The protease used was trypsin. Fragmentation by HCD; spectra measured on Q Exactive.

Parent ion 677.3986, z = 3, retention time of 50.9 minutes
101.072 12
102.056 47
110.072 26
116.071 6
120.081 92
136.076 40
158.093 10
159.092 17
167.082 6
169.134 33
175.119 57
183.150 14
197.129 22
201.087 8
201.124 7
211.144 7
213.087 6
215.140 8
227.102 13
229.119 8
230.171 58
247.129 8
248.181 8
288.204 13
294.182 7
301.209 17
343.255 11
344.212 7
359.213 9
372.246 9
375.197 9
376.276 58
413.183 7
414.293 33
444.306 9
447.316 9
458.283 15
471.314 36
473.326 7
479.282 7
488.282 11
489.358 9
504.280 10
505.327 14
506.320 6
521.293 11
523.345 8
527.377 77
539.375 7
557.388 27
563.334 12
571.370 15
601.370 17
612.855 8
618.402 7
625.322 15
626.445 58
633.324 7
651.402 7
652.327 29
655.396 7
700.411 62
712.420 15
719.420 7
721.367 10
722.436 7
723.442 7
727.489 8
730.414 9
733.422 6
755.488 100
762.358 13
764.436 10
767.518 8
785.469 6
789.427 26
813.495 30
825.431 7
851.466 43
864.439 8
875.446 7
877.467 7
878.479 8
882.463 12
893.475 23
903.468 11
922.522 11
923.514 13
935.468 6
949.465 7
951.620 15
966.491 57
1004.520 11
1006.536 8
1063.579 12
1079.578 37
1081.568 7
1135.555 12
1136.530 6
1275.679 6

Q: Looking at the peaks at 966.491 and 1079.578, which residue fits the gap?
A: The gap comes to 113.087. The residue that fits is leucine or isoleucine (L/I), residue mass 113.084.

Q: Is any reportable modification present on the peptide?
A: Yes, the peptide is modified: a TMT 6/10/11-plex tag on the N-terminus and deamidation on N9.

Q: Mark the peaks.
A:
  175.119 y1 +R
  375.197 y3 +AE
  488.282 y4 +L
  601.370 y5 +L
  764.436 y6 +Y
  851.466 y7 +S
  966.491 y8 +N[Deamidated]
  1079.578 y9 +I
  301.209 b1 +[TMT6plex]-A
  414.293 b2 +L
  527.377 b3 +L
  626.445 b4 +V
  755.488 b5 +E
  951.620 b7 +PV
  158.093 y1-NH3
  949.465 y8-NH3
  727.489 a5
  102.056 imm. E
  136.076 imm. Y
  230.171 cleaved tag

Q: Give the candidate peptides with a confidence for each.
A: [TMT6plex]-ALLVEPVIN[Deamidated]SYLLAER
Confidence in the match: 0.99

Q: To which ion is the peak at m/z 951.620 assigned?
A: Peak at m/z 951.620, assigned b7: the first 7 residues (ALLVEPV), charge 1+.

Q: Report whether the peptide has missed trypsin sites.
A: Zero missed sites.

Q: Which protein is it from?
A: Protein-glutamine gamma-glutamyltransferase 2 (TGM2, P21980), residues 565 to 580.